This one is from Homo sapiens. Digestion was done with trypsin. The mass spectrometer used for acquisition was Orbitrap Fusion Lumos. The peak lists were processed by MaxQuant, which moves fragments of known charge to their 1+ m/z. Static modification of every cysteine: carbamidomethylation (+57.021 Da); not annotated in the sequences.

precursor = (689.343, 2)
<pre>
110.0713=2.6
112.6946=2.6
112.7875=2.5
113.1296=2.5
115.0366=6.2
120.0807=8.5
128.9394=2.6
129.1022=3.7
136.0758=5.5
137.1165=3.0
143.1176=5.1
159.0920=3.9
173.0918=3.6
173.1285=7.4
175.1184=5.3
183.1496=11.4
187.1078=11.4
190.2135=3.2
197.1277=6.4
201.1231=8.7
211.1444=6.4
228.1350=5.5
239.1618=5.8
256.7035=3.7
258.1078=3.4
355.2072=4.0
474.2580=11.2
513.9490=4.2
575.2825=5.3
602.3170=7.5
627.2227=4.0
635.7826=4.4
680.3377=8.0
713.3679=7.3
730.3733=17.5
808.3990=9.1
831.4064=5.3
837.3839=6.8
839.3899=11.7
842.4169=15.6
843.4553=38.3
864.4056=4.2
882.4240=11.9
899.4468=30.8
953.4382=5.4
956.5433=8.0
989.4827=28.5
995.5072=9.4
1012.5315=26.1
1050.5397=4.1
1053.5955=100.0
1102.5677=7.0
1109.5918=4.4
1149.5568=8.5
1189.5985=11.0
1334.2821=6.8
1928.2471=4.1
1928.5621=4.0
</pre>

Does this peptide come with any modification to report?
Yes, namely a heavy SILAC label on K12.

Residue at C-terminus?
Residue: lysine (K).

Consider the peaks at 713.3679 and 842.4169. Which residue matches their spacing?
The two peaks differ by 129.0490; this matches glutamate (E), residue mass 129.0426.

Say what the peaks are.
355.21	y3 +EAK[Label:13C(6)15N(2)]
713.37	y6 +TAW
842.42	y7 +E
989.48	y8 +F
1102.57	y9 +L
1189.60	y10 +S
137.12	y1-H2O
258.11	b3-H2O
680.34	p-H2O++
120.08	imm F
159.09	imm W

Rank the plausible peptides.
STSLFETAWEAK[Label:13C(6)15N(2)]
Reliability: 99%

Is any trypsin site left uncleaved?
Zero.

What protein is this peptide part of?
Kinetochore-associated protein 1 (KNTC1, P50748), residues 771 to 782.